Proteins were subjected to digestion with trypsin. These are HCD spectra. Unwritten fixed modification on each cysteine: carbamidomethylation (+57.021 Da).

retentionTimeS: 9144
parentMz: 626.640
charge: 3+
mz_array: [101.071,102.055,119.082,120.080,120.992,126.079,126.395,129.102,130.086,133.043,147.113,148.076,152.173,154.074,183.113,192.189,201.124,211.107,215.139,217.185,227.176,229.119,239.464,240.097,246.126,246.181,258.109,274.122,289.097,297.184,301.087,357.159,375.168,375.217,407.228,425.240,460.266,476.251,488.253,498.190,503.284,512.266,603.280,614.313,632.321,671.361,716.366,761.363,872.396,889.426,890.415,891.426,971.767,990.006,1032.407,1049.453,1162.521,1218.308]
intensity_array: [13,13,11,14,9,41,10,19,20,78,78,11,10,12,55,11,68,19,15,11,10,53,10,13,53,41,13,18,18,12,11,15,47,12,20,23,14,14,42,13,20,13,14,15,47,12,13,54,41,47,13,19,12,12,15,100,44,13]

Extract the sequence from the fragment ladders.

With a charge of 3+, the precursor at m/z 626.640 amounts to 1876.898 Da as a neutral molecule.

Start at 19.018 (water plus a proton) and follow the y series from the C-terminus:
y1 147.113: +128.095 = K
y2 246.181: +99.068 = V
y3 375.217: +129.036 = E
y4 503.284: +128.067 = Q
y5 632.321: +129.037 = E
y6 761.363: +129.042 = E
y7 889.426: +128.063 = Q
y8 1049.453: +160.027 = C(+57.02)
y9 1162.521: +113.068 = L/I
The gap from the last y ion to the whole peptide (MH+) is 715.38, which corresponds to an open gap

The b series is read from the N-terminus and starts from a proton (1.007):
b2 229.119: +228.112 = a gap that could be D + L/I, or E + V, or M + P
b? 603.280: +374.161 = an open gap
b? 716.366: +113.086 = L/I

That gives (228.112 Da)(374.161 Da)LLCQEEQEVK; these steps do not settle the rest. Any L could be I.

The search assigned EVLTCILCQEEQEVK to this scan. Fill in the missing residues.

Gap 228.112 -> EV (228.111)
Gap 374.161 -> LTC[+57.0215] (374.162)
Peptide mass: 1876.891 Da (calculated).

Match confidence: 0.99
What each peak is:
101.071,Q immonium
102.055,a1
129.102,y1-H2O
130.086,y1-NH3
133.043,C(cam) immonium
147.113,y1
201.124,a2
211.107,b2-H2O
215.139,internal LT
227.176,internal IL
229.119,b2
240.097,internal QE-H2O
246.126,internal CI-CO
246.181,y2
258.109,internal QE
274.122,internal CI
289.097,internal CQ
357.159,internal LTC-H2O
375.168,internal LTC
375.217,y3
425.240,b4-H2O
488.253,internal LTCI
503.284,y4
603.280,b5
614.313,y5-H2O
632.321,y5
716.366,b6
761.363,y6
872.396,y7-NH3
889.426,y7
1049.453,y8
1162.521,y9